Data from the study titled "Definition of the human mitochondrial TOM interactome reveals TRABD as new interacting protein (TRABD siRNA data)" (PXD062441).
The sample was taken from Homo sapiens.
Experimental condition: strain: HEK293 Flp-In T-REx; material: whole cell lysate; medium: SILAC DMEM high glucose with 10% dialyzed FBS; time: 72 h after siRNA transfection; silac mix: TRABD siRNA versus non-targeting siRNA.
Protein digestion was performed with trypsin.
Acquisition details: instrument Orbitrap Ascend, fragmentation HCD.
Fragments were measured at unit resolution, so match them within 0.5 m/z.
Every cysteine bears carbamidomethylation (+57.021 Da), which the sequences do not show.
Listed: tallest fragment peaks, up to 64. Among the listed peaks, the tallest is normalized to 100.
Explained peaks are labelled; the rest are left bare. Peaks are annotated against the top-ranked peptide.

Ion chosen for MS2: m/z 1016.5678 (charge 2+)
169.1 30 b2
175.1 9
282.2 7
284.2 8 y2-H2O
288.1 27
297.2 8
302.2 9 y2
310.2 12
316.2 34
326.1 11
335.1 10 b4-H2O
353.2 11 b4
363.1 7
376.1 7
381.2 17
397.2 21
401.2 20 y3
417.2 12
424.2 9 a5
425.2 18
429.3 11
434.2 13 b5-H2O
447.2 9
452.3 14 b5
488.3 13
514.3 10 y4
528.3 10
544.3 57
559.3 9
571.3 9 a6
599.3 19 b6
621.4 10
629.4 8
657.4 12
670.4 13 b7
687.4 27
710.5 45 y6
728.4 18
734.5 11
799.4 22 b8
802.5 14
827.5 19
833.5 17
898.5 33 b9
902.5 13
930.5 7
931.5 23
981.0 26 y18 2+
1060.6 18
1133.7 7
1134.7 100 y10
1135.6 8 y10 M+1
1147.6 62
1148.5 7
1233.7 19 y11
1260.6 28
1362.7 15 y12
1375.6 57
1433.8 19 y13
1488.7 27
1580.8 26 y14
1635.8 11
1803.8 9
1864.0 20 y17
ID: APPSVFAEVPQAQPVLVFK(+8.01) 99%
Mass error: -3.6 ppm
Matched intensity: 42%
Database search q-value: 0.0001
Protein match: Aspartate aminotransferase, cytoplasmic (GOT1, P17174)
Species: Homo sapiens
Measured neutral mass: 2031.121 Da